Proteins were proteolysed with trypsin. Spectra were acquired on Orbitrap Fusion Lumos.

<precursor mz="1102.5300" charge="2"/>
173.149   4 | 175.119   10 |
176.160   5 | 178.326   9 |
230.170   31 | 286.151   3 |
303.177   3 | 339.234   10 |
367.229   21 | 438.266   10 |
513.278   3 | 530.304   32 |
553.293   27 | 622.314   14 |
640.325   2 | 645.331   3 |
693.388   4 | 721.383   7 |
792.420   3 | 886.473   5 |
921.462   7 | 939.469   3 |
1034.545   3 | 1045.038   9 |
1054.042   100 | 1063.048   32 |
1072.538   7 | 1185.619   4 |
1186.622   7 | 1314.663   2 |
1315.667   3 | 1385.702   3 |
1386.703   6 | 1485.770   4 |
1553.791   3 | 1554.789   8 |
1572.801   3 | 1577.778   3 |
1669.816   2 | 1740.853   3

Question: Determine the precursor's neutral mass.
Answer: (m/z − 1.00728) × 2 = 2203.045 Da.

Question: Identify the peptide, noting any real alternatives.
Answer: (+229.16)-HADS(+79.97)VAELGEQIDNLQR
Probability: 99%
Could also be: none

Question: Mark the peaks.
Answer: 530.30 [y4] | 230.17 [cleaved tag] | 553.29 [b3] | 367.23 [b1] | 622.31 [b4-H3PO4] | 438.27 [b2] | 175.12 [y1] | 339.23 [a1] | 721.38 [b5-H3PO4] | 1072.54 [y9] | 921.46 [b7-H3PO4] | 886.47 [y7] | 1185.62 [y10] | 513.28 [y4-NH3] | 1385.70 [y12] | 1315.67 [y11 iso1] | 645.33 [y5] | 792.42 [b6-H3PO4] | 1553.79 [y14-H3PO4] | 303.18 [y2] | 1034.55 [b8-H3PO4] | 286.15 [y2-NH3] | 1314.66 [y11]

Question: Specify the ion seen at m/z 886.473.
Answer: m/z 886.473 represents y7, namely the last 7 residues (QIDNLQR), charge 1+.

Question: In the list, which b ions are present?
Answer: b1, b2 and b3.